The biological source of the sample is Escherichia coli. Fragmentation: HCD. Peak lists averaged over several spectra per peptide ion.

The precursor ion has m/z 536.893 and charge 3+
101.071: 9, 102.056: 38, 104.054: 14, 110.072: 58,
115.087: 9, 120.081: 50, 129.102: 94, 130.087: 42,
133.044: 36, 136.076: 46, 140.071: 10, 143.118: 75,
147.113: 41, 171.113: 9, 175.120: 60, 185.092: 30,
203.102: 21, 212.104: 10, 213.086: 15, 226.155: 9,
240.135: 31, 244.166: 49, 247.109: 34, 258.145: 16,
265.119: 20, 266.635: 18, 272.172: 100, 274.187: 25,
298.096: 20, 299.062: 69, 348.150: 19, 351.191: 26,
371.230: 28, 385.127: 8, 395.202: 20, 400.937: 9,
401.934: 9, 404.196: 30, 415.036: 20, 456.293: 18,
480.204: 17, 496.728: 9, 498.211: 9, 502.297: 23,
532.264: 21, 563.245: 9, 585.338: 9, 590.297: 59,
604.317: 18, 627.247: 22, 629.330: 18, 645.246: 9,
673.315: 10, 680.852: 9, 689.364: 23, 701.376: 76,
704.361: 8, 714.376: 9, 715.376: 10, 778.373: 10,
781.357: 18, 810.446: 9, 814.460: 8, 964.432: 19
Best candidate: C(cam)HSIM(ox)N(deam)C(cam)VSVC(cam)PK [near certain, 99%]
Mods: carbamidomethylation on C1, oxidation on M5, deamidation on N6, carbamidomethylation on C7 and carbamidomethylation on C11; Elemental formula: C63H105N19O22S4; Monoisotopic mass: 1607.6564 Da; Explained intensity: 33%; Bond coverage: 9 of 12; From protein: Succinate dehydrogenase iron-sulfur subunit (sdhB, P07014); Species: Escherichia coli; Order not shown by the fragments: C1-H2, N6-C7, S9-V10
Peak labels: 104.054 immonium M | 110.072 immonium H | 129.102 y1-H2O | 130.087 y1-NH3 | 133.044 a1 | 147.113 y1 | 226.155 y2-H2O | 244.166 y2 | 298.096 b2 | 385.127 b3 | 404.196 y3 | 480.204 b4-H2O | 498.211 b4 | 590.297 y5 | 627.247 b5-H2O | 645.246 b5 | 689.364 y6 | 964.432 y8